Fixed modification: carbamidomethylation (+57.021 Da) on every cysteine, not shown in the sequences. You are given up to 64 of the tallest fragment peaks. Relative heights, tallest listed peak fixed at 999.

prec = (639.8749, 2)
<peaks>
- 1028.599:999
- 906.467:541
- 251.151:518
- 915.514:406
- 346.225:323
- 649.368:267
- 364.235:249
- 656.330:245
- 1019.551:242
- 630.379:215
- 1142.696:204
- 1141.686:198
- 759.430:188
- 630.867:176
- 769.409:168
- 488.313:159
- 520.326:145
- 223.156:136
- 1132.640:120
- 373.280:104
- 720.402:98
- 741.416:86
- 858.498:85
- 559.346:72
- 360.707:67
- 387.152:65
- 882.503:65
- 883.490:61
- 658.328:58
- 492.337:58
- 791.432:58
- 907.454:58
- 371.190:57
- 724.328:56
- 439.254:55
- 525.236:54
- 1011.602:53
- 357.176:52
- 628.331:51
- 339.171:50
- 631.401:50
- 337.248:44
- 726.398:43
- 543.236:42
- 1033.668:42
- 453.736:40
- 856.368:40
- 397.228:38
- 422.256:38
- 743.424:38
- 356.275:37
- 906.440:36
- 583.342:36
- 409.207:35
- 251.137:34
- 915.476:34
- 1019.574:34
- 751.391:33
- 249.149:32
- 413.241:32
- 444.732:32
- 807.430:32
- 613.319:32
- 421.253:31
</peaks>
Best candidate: HLLGVEAADLLK, 50%; or HLLGVEAADLIK, 50%
Mass alone cannot separate the I and L versions.
Interpreted peaks for the first candidate: 223.156: a2, 251.151: b2, 346.225: b3-18, 357.176: internal GVEA, 360.707: b7^2, 364.235: b3, 371.190: internal VEAA, 373.280: y3, 387.152: internal EAAD, 413.241: internal ADLL, 421.253: b4, 444.732: b9-18^2, 453.736: b9^2, 488.313: y4, 520.326: b5, 559.346: y5, 630.379: y6, 630.867: prec-18^2, 649.368: b6, 720.402: b7, 741.416: y7-18, 759.430: y7, 791.432: b8, 858.498: y8, 906.467: b9, 915.514: y9, 1019.551: b10, 1028.599: y10, 1132.640: b11, 1141.686: y11, 1142.696: y11 M+1

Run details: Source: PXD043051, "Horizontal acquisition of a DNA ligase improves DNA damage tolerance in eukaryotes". The sample originates from Adineta vaga. Conditions of this sample: material: whole animal soluble protein extract. For digestion, trypsin was used. Acquired on timsTOF Pro.